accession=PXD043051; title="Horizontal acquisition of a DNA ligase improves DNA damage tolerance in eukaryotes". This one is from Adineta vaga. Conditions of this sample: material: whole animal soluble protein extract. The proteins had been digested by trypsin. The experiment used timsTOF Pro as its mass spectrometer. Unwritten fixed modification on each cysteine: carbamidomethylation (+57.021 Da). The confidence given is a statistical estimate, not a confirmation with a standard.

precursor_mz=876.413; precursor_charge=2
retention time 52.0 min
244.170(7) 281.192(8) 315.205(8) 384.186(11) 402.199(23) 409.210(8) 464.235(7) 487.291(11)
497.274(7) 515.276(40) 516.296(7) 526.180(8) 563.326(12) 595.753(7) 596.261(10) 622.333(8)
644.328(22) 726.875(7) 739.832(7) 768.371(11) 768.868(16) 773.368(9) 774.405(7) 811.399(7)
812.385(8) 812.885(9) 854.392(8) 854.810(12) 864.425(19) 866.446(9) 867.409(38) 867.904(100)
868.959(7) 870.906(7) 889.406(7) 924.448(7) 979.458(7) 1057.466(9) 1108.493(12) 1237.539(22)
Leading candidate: ESGKLEEDWDFTAPK
Estimated confidence: 0.99
PTMs: none
Share of listed intensity explained: 70%
Neutral mass: 1750.811 Da
Residues the ladder does not order: E1-S2, G3-K4, W9-D10, F11-T12, P14-K15
Fragment annotation:
ion	m/z
y2	244.170
y3	315.205
y5	563.326
y7	864.425
y8	979.458
y9	1108.493
y10	1237.539
y13 2+	768.371
b4	402.199
b5	515.276
b6	644.328
b7	773.368
b4-H2O	384.186
b5-H2O	497.274
b9-NH3	1057.466
a5	487.291
parent-H2O 2+	867.409
parent-NH3 2+	867.904
y13 2+ isotope	768.868